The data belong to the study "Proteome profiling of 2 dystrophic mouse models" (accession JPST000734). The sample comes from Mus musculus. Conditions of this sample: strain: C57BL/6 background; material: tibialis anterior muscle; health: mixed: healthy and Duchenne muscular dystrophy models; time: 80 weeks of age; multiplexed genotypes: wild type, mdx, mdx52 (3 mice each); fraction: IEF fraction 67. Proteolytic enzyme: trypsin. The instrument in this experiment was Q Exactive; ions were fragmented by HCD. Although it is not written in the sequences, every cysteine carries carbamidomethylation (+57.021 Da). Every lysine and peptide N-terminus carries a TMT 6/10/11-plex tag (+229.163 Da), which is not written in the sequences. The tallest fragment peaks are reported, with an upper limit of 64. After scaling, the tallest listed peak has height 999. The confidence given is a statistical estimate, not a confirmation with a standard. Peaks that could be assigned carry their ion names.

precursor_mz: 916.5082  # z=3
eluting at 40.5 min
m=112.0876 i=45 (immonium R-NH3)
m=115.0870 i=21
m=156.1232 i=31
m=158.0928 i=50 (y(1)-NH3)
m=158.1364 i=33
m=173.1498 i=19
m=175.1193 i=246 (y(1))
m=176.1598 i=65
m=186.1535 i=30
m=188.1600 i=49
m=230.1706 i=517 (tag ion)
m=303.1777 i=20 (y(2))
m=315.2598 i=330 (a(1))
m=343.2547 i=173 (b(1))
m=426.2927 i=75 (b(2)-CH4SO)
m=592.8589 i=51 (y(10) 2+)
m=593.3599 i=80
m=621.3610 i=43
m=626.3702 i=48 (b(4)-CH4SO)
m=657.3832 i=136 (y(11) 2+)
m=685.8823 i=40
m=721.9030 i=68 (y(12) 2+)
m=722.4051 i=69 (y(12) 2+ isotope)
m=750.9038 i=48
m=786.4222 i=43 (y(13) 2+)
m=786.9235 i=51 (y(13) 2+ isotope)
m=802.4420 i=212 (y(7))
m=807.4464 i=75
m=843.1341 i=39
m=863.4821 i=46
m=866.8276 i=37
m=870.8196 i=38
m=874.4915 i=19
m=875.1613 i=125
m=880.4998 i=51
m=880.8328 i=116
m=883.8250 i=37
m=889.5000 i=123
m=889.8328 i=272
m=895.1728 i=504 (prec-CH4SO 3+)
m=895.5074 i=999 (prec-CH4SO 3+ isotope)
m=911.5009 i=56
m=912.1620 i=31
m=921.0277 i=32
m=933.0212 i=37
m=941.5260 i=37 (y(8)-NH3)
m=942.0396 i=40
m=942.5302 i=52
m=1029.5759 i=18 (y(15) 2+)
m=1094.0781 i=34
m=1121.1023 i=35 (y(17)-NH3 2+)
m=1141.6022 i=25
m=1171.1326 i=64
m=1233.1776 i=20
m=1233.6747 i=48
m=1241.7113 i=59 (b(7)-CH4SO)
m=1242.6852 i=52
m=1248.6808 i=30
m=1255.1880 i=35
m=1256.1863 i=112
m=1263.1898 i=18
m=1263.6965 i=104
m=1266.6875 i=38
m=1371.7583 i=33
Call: IM[Oxidation]AEKEEEELLRPVTTTQR (near certain)
Molecular formula: C112[13C]8H205N29[15N]2O39S | Calculated mass: 2746.4941 Da | Precursor error: +3.2 ppm | Backbone bonds with an ion: 9 of 18 | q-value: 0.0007 | Protein match: Titin (Ttn, A2ASS6) | Observed mass: 2746.503 Da | Stretches of unproven order: M2-E4, K5-E6, L10-R12, P13-T17